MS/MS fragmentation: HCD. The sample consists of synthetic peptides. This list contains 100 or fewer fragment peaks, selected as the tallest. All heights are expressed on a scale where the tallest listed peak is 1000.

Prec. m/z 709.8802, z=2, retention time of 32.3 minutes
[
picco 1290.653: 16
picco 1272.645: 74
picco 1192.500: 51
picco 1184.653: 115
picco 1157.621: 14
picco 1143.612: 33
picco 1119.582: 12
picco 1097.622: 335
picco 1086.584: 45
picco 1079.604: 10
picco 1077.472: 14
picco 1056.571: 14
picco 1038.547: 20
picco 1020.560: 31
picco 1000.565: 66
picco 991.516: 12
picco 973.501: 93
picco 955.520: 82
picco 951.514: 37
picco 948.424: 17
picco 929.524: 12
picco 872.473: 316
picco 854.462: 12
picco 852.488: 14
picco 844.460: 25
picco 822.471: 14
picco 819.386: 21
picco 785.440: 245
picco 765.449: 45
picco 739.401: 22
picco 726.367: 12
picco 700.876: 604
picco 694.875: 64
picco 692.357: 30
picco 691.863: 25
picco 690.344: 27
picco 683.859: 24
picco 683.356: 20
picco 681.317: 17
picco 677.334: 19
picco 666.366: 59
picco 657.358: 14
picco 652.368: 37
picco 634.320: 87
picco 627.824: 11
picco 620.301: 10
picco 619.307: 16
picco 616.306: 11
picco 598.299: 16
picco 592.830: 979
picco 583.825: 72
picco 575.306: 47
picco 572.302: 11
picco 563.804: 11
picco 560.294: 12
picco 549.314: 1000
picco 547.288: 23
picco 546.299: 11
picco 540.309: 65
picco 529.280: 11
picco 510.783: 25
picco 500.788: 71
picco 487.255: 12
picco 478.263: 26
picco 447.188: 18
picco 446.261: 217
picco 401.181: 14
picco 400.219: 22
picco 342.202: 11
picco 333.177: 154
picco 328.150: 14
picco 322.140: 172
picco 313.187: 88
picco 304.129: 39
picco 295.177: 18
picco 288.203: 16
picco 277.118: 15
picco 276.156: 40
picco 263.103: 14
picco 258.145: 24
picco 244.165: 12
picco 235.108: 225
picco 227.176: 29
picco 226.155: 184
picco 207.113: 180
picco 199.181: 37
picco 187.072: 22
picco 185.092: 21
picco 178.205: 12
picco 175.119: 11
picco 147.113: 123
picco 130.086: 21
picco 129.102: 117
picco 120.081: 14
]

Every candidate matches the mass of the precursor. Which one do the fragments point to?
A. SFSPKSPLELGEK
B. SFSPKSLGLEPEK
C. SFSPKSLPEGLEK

A, that is, SFSPKSPLELGEK. Matched b and y ions by option: 25 for A, 18 for B and 23 for C.

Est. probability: 0.99
Annotated peaks:
549.314  y10²⁺
592.830  y11²⁺
700.876  p-H2O²⁺
1097.622  y10
872.473  y8
785.440  y7
235.108  b2
446.261  y4
226.155  int PK
207.113  a2
322.140  b3
333.177  y3
147.113  y1
129.102  y1-H2O
1184.653  y11
973.501  b9
313.187  int SPK
634.320  b6
1272.645  b12
583.825  y11-H2O²⁺
500.788  y9²⁺
1000.565  y9
540.309  y10-H2O²⁺
666.366  y12²⁺
575.306  y5
1086.584  b10
276.156  y2
304.129  b3-H2O
652.368  int PKSPLE
1143.612  b11
844.460  b8
258.145  y2-H2O
547.288  b5
400.219  int SPKS
187.072  int GE
130.086  y1-NH3
185.092  int SP
295.177  int SPK-H2O
657.358  y12-H2O²⁺
401.181  b4-H2O
120.081  F immonium
854.462  y8-H2O
487.255  b9²⁺
529.280  b5-H2O
572.302  b11²⁺
627.824  b12-H2O²⁺
616.306  b6-H2O
1079.604  y10-H2O